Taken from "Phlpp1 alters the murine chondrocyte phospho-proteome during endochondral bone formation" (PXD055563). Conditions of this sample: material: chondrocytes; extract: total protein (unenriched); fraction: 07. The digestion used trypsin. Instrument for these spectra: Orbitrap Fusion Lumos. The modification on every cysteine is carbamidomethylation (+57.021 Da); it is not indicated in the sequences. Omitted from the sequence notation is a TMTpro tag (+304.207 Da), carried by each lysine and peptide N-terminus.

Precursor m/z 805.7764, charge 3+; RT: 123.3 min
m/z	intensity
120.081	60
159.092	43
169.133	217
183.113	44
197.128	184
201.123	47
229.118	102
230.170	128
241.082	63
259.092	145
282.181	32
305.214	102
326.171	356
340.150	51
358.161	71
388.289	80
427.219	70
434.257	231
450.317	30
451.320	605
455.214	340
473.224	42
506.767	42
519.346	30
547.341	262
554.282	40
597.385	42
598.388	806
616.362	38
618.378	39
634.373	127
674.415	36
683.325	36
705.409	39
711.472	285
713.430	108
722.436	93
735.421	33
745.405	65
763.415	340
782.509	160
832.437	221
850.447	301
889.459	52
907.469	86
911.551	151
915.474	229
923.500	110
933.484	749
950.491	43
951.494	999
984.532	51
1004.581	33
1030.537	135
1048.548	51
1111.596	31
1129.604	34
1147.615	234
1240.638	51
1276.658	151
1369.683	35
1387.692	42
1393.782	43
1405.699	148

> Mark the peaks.
451.320 = y1 | 598.388 = y2 | 711.472 = y3 | 782.509 = y4 | 911.551 = y5 | 434.257 = b1 | 547.341 = b2 | 634.373 = b3 | 763.415 = b4 | 850.447 = b5 | 951.494 = b6 | 1048.548 = b7 | 1147.615 = b8 | 1276.658 = b9 | 1405.699 = b10 | 616.362 = b3-H2O | 745.405 = b4-H2O | 832.437 = b5-H2O | 933.484 = b6-H2O | 1030.537 = b7-H2O | 1129.604 = b8-H2O | 1387.692 = b10-H2O | 519.346 = a2 | 735.421 = a4 | 923.500 = a6 | 169.133 = int(PV-CO) | 183.113 = int(IS-H2O) | 197.128 = int(PV) | 201.123 = int(IS) | 229.118 = int(VE) | 241.082 = int(EE-H2O) | 259.092 = int(EE) | 326.171 = int(PVE) | 340.150 = int(VEE-H2O) | 358.161 = int(VEE) | 427.219 = int(TPVE) | 455.214 = int(PVEE) | 554.282 = int(PVEEV) | 683.325 = int(PVEEVE) | 120.081 = immonium F | 305.214 = intact tag

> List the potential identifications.
1. EISESTPVEEVEALFK (99%)

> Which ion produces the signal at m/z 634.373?
Identity of m/z 634.373: b3 - the first 3 residues (EIS), charge 1+.

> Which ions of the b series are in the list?
b1, b2, b3, b4, b5, b6, b7, b8, b9 and b10.

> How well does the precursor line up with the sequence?
theoretical_mz=805.7765; error=-0.2 ppm.

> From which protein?
La-related protein 4B (Larp4b, Q6A0A2), residues 244 to 259.